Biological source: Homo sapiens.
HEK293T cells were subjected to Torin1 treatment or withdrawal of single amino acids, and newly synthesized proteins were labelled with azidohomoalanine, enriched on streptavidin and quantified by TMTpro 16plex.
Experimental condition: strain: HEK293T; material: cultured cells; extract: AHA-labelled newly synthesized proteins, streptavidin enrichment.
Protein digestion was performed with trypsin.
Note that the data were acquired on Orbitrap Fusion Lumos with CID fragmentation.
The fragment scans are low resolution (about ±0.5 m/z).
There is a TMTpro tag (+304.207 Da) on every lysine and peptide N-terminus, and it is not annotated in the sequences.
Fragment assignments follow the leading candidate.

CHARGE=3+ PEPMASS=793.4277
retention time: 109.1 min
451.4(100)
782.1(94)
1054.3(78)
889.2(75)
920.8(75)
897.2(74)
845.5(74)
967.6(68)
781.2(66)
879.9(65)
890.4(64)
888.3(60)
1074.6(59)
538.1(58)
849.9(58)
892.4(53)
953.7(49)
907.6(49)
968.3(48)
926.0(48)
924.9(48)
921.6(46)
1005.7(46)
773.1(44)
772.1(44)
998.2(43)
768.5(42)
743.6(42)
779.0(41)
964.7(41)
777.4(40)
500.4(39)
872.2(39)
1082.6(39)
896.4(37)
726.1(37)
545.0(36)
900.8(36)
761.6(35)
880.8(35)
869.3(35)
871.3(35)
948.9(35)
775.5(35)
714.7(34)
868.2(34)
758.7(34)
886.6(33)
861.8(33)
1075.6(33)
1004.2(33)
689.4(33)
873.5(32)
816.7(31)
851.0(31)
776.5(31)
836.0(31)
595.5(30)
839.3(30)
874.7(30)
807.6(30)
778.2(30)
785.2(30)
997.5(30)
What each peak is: y9 at 1074.6, y9 2+ at 538.1, y15 2+ at 845.5, b4 at 689.4, b14 2+ at 868.2, b16 2+ +QM at 997.5, b17 2+ +L at 1054.3, y10 2+ or b9 2+ at 595.5, y9 13C at 1075.6
Potential peptides: {"AEALQSIATDPGLYQMLPR": "90%"}
Mods: only the fixed ones | Molecular formula: C99[13C]7H173N25[15N]2O32S | Theoretical neutral mass: 2377.2636 Da | Bond coverage: 5 of 18 | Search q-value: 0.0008 | Protein match: Transcription initiation factor TFIID subunit 6 (TAF6, P49848) | Protein positions: 240-258 | Protein's organism: Homo sapiens | Neutral mass: 2377.261 Da | Order taken from the database: A1-L4, Q5-D10, P11-Y14, Q15-M16, P18-R19